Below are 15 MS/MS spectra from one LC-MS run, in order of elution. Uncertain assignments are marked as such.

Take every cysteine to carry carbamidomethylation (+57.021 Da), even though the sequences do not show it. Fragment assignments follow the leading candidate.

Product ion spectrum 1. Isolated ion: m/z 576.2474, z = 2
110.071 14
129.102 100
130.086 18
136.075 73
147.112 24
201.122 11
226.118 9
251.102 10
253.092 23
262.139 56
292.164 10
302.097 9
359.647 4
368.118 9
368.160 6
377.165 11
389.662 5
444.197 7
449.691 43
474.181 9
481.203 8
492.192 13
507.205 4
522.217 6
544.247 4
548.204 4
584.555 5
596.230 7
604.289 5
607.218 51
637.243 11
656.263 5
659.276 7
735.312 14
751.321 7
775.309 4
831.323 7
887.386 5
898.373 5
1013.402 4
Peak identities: 129.102 = y1-H2O; 147.112 = y1; 130.086 = y1-NH3; 302.097 = b3; 751.321 = y7; 604.289 = y6; 548.204 = b5; 544.247 = parent-CH4SO^2+
Top candidate: DGEVM[Oxidation]VDADGK
ID confidence: highly likely
Not ruled out: -
PTMs: oxidation on M5 | Formula: C45H74N12O21S | Theoretical neutral mass: 1150.4812 Da | Precursor error: -0.8 ppm | Protein: DNA-directed RNA polymerase subunit beta (rpoB, P60281) | Position in protein: 988-998

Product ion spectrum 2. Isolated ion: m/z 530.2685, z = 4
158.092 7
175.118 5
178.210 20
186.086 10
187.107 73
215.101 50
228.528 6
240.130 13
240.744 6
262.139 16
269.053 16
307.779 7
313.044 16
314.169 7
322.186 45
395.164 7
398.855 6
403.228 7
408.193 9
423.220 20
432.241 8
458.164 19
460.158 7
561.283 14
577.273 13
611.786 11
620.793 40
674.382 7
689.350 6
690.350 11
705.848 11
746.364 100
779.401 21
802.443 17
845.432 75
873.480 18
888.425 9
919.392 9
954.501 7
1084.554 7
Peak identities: 322.186 = y2; 620.793 = y12^2+; 779.401 = b8; 561.283 = b18^3+; 577.273 = y11^2+; 611.786 = y12-H2O^2+; 690.350 = b7-H2O; 705.848 = y14^2+; 888.425 = y8; 395.164 = b4; 158.092 = y1-NH3; 175.118 = y1
Top candidate: GAEHVTIAVSGAHGGHTVDFR
ID confidence: highly likely
Not ruled out: -
PTMs: none | Formula: C91H140N30O29 | Theoretical neutral mass: 2117.0402 Da | Precursor error: +2.2 ppm | Protein: Flavin-containing monooxygenase FMO (MSMEI_1641, I7FGZ2) | Position in protein: 228-248
Likely also present: DVVGQEGLDK [z=2] - 215.101 = b2; 262.139 = y2; 314.169 = b3; 432.241 = y4; 746.364 = y7; 845.432 = y8

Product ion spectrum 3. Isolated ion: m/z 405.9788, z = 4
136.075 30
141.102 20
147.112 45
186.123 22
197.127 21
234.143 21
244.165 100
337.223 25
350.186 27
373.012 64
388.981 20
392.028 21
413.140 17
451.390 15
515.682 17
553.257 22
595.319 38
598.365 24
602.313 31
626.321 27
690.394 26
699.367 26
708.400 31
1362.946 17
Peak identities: 147.112 = y1; 595.319 = b6; 708.400 = b7; 602.313 = y5; 350.186 = y6^2+; 690.394 = b7-H2O; 699.367 = y6; 553.257 = PPDDK internal
Top candidate: TSHVVAILTPPDDKK
ID confidence: highly likely
Not ruled out: -
PTMs: none | Formula: C72H121N19O23 | Theoretical neutral mass: 1619.8883 Da | Precursor error: -1.3 ppm | Protein: Trehalose monomycolate exporter MmpL3 (mmpL3, A0QP27) | Position in protein: 66-80

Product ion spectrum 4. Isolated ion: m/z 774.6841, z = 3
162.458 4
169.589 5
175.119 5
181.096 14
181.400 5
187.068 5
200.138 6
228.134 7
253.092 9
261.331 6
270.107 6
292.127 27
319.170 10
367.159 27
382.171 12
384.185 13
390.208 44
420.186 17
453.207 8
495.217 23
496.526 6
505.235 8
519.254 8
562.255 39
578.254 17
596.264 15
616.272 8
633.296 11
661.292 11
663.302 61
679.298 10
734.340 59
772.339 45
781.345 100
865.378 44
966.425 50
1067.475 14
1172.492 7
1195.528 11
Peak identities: 781.345 = y16^2+; 663.302 = y7; 734.340 = y8; 966.425 = y10; 772.339 = y16-H2O^2+; 865.378 = y9; 390.208 = y4; 562.255 = y6; 367.159 = PGPD internal; 292.127 = b2; 495.217 = PGPDQ internal; 420.186 = b3; 596.264 = PGPDQT internal; 1067.475 = y11; 633.296 = b5; 1195.528 = y12; 319.170 = y3; 519.254 = b4; 616.272 = b5-NH3; 505.235 = y5; 228.134 = QV internal; 270.107 = GPD internal; 200.138 = QV-CO internal; 175.119 = y1
Top candidate: YQQVNGAPGPDQTTMATGDAGSR
ID confidence: almost certain
Not ruled out: -
PTMs: none | Formula: C94H148N30O37S | Theoretical neutral mass: 2321.0342 Da | Precursor error: -1.6 ppm | Protein: Superoxide dismutase [Cu-Zn] (sodC, A0QQQ1) | Position in protein: 205-227

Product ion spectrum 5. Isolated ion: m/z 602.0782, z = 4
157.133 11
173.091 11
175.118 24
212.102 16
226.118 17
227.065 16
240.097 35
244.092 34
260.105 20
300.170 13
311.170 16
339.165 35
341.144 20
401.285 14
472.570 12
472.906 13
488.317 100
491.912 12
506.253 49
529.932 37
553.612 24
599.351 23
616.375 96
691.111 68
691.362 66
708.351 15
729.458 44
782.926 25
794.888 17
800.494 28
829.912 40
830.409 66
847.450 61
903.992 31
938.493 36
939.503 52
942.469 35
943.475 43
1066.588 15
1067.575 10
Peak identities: 488.317 = y4; 616.375 = y5; 830.409 = b16-NH3^2+; 847.450 = y15^2+; 939.503 = y17^2+; 729.458 = y6; 829.912 = b16-H2O^2+; 240.097 = b2-NH3; 339.165 = b3-NH3; 903.992 = y16^2+; 800.494 = y7; 782.926 = y14^2+; 175.118 = y1; 599.351 = y5-NH3; 794.888 = b15-NH3^2+; 708.351 = b13-H2O^2+; 401.285 = y3; 173.091 = AT internal
Top candidate: QQVATAIESRPHDTAALQSLLR
ID confidence: highly likely
Not ruled out: -
PTMs: none | Formula: C102H173N33O34 | Theoretical neutral mass: 2404.2823 Da | Precursor error: +0.6 ppm

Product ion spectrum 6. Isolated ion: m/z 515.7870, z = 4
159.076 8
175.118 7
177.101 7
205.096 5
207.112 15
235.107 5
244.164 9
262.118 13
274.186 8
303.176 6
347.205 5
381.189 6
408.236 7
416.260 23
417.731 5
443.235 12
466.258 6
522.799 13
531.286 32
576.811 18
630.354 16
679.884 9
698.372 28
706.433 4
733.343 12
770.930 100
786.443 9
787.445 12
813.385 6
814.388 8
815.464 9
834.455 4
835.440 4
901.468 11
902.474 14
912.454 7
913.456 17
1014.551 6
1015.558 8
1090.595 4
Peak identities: 522.799 = b10^2+; 733.343 = y6; 274.186 = y2; 175.118 = y1; 466.258 = b9^2+; 417.731 = b8^2+; 834.455 = b8
Top candidate: GDRLHLAAPILAVSEQDVR
ID confidence: highly likely
Not ruled out: -
PTMs: none | Formula: C89H150N28O28 | Theoretical neutral mass: 2059.1174 Da | Precursor error: +0.7 ppm
Likely also present: FSGVHLDGVVDLQR [z=3] - 235.107 = b2; 303.176 = y2; 416.260 = y3; 531.286 = y4; 630.354 = y5; 786.443 = y7; 813.385 = b8; 901.468 = y8; 912.454 = b9; 1014.551 = y9

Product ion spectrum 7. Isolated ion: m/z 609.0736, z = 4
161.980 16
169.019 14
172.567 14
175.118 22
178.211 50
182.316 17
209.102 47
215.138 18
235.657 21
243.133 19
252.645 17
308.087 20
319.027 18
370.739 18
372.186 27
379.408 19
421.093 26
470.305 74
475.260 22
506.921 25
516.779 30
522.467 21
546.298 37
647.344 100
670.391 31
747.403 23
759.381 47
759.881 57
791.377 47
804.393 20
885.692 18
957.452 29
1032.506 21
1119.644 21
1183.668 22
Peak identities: 647.344 = y6; 759.881 = b14^2+ isotope; 209.102 = b2; 759.381 = b14^2+; 546.298 = y5; 372.186 = AQTA internal; 175.118 = y1; 475.260 = y4; 1032.506 = b10
Top candidate: AHPELADQVAKELDVAVTAQTAR
ID confidence: highly likely
Not ruled out: -
PTMs: none | Formula: C104H173N31O36 | Theoretical neutral mass: 2432.2660 Da | Precursor error: -0.3 ppm | Protein: Ribose-phosphate pyrophosphokinase (prs, I7FK71) | Position in protein: 19-41

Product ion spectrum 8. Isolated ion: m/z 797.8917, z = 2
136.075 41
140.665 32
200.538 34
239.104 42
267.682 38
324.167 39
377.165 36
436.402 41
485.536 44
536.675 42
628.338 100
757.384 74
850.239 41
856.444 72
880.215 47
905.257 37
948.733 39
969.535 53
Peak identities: 628.338 = y6; 757.384 = y7; 856.444 = y8; 969.535 = y9; 136.075 = immonium Y
Top candidate: FAEDYLVEPLGEGR
ID confidence: highly likely
Not ruled out: -
PTMs: none | Formula: C72H107N17O24 | Theoretical neutral mass: 1593.7675 Da | Precursor error: +0.9 ppm | Protein: Polyketide cyclase / dehydrase and lipid transport (MSMEI_6046, I7GAA8) | Position in protein: 107-120

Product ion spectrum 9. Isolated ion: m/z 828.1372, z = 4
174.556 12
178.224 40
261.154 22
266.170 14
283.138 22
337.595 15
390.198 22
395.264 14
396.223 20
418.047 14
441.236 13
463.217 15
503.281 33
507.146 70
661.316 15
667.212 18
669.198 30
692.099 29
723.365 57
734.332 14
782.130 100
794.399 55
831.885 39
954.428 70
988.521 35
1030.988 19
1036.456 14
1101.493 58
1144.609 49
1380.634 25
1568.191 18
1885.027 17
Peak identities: 954.428 = y9; 1101.493 = y10; 723.365 = y7; 794.399 = y8; 831.885 = b16^2+; 503.281 = y5; 1380.634 = b13; 283.138 = PGQ internal; 390.198 = y4; 261.154 = y3; 396.223 = PGQI internal; 1030.988 = b20-NH3^2+; 463.217 = GYLE internal; 395.264 = b4
Top candidate: APILSDSSCKSAYPGQITSNMFCAGYLEGGK
ID confidence: highly likely
Not ruled out: -
PTMs: only the fixed ones | Formula: C142H221N37O48S3 | Theoretical neutral mass: 3308.5152 Da | Precursor error: +1.4 ppm | Protein: Serine protease 1 (PRSS1, P00760) | Position in protein: 163-193

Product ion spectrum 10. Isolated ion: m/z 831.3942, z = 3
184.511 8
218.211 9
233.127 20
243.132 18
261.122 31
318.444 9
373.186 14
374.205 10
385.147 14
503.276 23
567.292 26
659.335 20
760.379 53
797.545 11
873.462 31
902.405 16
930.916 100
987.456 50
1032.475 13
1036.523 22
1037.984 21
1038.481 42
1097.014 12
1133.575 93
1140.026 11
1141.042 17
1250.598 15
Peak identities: 930.916 = y15^2+; 987.456 = y16^2+; 1038.481 = y17^2+ isotope; 503.276 = y8^2+; 1037.984 = y17^2+; 902.405 = y14^2+; 1032.475 = b10-NH3; 1140.026 = y19^2+
Top candidate: VNGFTIGMQTCYDLRFPETSR
ID confidence: highly likely
Not ruled out: -
PTMs: only the fixed ones | Formula: C108H166N30O34S2 | Theoretical neutral mass: 2491.1624 Da | Precursor error: -0.7 ppm | Protein: Nitrilase/cyanide hydratase and apolipoprotein N-acyltransferase (MSMEG_3347, A0QXL6) | Position in protein: 140-160
Likely also present: IELSSAQSTDVNLPYITADATGPK [z=3] - 243.132 = b2; 659.335 = y7; 760.379 = y8; 873.462 = y9; 1036.523 = y10; 1133.575 = y11

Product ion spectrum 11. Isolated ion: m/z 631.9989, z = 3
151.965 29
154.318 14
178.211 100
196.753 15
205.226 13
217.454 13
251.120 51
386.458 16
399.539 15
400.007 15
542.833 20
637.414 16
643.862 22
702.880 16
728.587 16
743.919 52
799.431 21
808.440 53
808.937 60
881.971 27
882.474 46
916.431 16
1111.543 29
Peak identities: 808.937 = y15^2+ isotope; 808.440 = y15^2+; 743.919 = y14^2+; 251.120 = a2; 882.474 = y16^2+ isotope; 881.971 = y16^2+; 643.862 = y12^2+; 799.431 = y15-H2O^2+; 542.833 = y10^2+
Top candidate: MFESLSDRLTGALQGLR
ID confidence: highly likely
Not ruled out: -
PTMs: none | Formula: C81H136N24O26S | Theoretical neutral mass: 1892.9778 Da | Precursor error: -1.6 ppm | Protein: Signal recognition particle protein (ffh, A0QV32) | Position in protein: 1-17

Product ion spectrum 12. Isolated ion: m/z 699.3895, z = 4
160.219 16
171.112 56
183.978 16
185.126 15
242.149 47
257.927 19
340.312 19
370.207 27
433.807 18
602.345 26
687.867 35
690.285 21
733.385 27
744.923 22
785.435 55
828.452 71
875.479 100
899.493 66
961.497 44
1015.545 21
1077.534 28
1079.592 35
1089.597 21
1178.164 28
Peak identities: 875.479 = y27^3+; 899.493 = y18-H2O^2+; 171.112 = b2; 785.435 = y23^3+; 242.149 = b3; 961.497 = y9; 687.867 = y13^2+; 1079.592 = y21^2+; 733.385 = y7; 370.207 = b5; 602.345 = y6; 1089.597 = y10; 1015.545 = y20^2+; 185.126 = LA internal
Top candidate: VAAAGAPVKVDLTGGLGDIKIDMAELAAK
ID confidence: highly likely
Not ruled out: -
PTMs: none | Formula: C123H212N32O39S | Theoretical neutral mass: 2793.5310 Da | Precursor error: -0.8 ppm | Protein: Fatty acid synthase (MSMEI_4637, I7GCU8) | Position in protein: 2383-2411

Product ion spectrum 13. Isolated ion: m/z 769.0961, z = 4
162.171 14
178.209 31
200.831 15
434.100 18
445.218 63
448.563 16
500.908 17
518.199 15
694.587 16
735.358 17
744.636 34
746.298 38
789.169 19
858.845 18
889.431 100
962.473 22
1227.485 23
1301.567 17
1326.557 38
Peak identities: 889.431 = y7; 445.218 = y7^2+; 1326.557 = b11; 1227.485 = b10; 735.358 = y5
Top candidate: YRTDNGEEFDVPFADDAEIPGTWLCR
ID confidence: about even
Not ruled out: -

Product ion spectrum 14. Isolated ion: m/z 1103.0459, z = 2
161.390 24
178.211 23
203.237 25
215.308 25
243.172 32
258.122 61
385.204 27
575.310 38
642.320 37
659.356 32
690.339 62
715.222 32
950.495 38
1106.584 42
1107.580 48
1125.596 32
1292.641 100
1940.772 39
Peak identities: 1292.641 = y12; 690.339 = y6; 258.122 = b2; 1107.580 = y10 isotope; 1106.584 = y10; 950.495 = y8; 575.310 = y5; 642.320 = b6; 385.204 = LAEA internal
Top candidate: AWLAEAAAEGEGVFLDTAEVR
ID confidence: highly likely
Not ruled out: -
PTMs: none | Formula: C98H149N25O33 | Theoretical neutral mass: 2204.0750 Da | Precursor error: +1.0 ppm

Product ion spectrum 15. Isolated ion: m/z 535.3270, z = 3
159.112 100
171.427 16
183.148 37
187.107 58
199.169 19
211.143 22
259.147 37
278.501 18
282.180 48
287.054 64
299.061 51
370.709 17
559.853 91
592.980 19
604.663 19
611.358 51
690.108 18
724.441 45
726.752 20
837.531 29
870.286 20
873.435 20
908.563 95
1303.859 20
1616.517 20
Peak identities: 159.112 = a2; 908.563 = y8; 559.853 = y10^2+; 187.107 = b2; 611.358 = y5; 282.180 = b3-H2O; 724.441 = y6; 183.148 = PI-CO internal; 837.531 = y7; 211.143 = PI internal
Top candidate: SVLWPIAILSVIHR
ID confidence: highly likely
Not ruled out: -
PTMs: none | Formula: C77H126N20O17 | Theoretical neutral mass: 1602.9610 Da | Precursor error: -1.1 ppm | Protein: Alpha-(1->3)-arabinofuranosyltransferase (aftC, A0QW28) | Position in protein: 35-48

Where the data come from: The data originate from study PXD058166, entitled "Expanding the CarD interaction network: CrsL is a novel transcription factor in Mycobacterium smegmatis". organism=Mycolicibacterium smegmatis. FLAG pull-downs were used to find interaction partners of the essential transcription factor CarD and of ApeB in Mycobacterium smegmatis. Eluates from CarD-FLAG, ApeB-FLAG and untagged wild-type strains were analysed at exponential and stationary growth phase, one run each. Recorded for this sample: material: cells; genotype: CarD-FLAG; treatment: anhydrotetracycline induction; dose: 1 ng/mL anhydrotetracycline; time: stationary phase (24 h); medium: Middlebrook 7H9 with 0.2% glycerol and 0.05% Tween 80; extract: anti-FLAG immunoprecipitation eluate. The protease here was trypsin. Acquired on Orbitrap Fusion Lumos with HCD.